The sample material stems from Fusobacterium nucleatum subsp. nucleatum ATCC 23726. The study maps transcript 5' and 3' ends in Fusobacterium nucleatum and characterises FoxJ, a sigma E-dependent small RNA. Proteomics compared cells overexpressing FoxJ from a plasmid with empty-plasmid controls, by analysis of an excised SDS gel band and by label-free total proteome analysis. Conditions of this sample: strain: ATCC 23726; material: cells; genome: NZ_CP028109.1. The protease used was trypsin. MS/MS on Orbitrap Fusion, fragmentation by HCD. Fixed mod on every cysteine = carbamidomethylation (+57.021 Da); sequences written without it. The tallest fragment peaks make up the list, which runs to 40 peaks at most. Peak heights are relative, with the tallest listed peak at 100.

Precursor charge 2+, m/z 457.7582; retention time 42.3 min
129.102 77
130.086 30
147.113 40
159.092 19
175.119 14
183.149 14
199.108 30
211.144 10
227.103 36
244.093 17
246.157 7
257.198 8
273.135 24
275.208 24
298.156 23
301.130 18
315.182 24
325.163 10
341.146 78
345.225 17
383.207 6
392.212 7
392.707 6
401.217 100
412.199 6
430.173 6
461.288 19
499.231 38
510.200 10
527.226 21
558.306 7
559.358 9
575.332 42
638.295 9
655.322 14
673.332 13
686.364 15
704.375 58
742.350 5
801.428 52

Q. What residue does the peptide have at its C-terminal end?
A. Lysine, K.

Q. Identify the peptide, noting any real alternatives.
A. LPENWKK
Confidence: very strong

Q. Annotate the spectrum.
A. 147.113 = y1; 275.208 = y2; 461.288 = y3; 575.332 = y4; 704.375 = y5; 801.428 = y6; 401.217 = y6²⁺; 211.144 = b2; 129.102 = y1-H2O; 130.086 = y1-NH3; 257.198 = y2-H2O; 558.306 = y4-NH3; 686.364 = y5-H2O; 392.212 = y6-H2O²⁺; 392.707 = y6-NH3²⁺; 183.149 = a2; 199.108 = int PE-CO; 227.103 = int PE; 244.093 = int EN; 273.135 = int NW-CO; 301.130 = int NW; 315.182 = int WK; 341.146 = int PEN; 430.173 = int ENW; 527.226 = int PENW; 655.322 = int PENWK; 159.092 = immonium W

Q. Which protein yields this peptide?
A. Formate acetyltransferase (pflB, D5RDZ7), residues 367 to 373.